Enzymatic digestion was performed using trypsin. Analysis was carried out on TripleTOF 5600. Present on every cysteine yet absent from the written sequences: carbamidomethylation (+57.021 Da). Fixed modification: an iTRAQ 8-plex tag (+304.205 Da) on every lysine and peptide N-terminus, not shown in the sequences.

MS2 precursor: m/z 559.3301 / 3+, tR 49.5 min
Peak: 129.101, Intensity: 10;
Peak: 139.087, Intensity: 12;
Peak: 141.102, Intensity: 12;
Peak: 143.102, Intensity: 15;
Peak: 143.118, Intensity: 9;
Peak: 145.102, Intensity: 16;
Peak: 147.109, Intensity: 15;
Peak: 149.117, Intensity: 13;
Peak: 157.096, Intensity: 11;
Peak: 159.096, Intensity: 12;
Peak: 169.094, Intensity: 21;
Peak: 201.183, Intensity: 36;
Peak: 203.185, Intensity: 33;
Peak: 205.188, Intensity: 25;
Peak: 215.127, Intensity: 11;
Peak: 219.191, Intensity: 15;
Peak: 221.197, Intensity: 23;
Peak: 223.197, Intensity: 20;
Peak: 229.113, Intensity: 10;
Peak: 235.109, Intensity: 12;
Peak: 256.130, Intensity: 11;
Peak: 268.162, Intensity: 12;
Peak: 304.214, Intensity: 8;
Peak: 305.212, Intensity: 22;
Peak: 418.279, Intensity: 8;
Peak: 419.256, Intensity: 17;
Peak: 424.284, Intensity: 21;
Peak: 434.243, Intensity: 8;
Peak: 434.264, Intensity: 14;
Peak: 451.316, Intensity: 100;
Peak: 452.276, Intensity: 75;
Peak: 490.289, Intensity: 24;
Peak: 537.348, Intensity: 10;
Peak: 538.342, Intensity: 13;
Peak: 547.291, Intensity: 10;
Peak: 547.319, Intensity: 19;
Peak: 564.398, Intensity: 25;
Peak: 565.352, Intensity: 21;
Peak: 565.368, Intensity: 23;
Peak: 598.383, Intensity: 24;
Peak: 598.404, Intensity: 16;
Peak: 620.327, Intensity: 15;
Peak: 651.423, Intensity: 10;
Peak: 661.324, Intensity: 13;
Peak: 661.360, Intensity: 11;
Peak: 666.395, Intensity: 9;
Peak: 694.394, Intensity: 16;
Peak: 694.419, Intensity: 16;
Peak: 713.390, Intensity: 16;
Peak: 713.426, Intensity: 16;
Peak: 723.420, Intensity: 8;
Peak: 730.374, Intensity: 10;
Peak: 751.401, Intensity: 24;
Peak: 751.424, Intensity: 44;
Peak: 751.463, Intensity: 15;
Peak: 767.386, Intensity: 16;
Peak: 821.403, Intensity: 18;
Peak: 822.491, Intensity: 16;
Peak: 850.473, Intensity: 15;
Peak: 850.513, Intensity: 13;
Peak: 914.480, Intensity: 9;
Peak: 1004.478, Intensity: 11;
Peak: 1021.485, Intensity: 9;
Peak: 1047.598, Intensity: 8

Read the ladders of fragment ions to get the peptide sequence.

Precursor (3+) at m/z 559.3301: neutral mass 1674.968 Da.

y ions in order from the C-terminus, measured from water plus a proton (19.018):
y1 451.316: +432.298 = K(+304.21)
y2 598.383: +147.067 = F
y3 713.426: +115.043 = D
Going from the last y ion to the whole peptide (MH+): 962.55 = a gap (residues unknown)

From a start of one proton (1.007), the b ions read from the N-terminal end:
b1 452.276: +451.269 = F with the terminal +304.21
b2 565.368: +113.092 = L/I
b3 694.419: +129.051 = E
b4 751.424: +57.005 = G

Between the cleavages of b 751.424 and y 713.426, by the precursor mass: 212.13 = possibly L/I + V (order not shown)

Reading, N- to C-terminus: FLEG<gap 212.13>DFK (unresolved stretches are given as masses). I and L are not distinguished.

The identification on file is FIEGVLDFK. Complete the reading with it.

212.13: VL, 212.152 by calculation
Peptide mass: 1674.981 Da (calculated).

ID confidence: near certain, 99%
Fragment ions: {"whole tag": 305.21, "a1+": 424.28, "y1+": 451.32, "b1+": 452.28, "y7-H2O++": 547.32, "b2+": 565.37, "y2+": 598.38, "b3+": 694.42, "y3+": 713.43, "b4+": 751.42, "b5+": 850.51}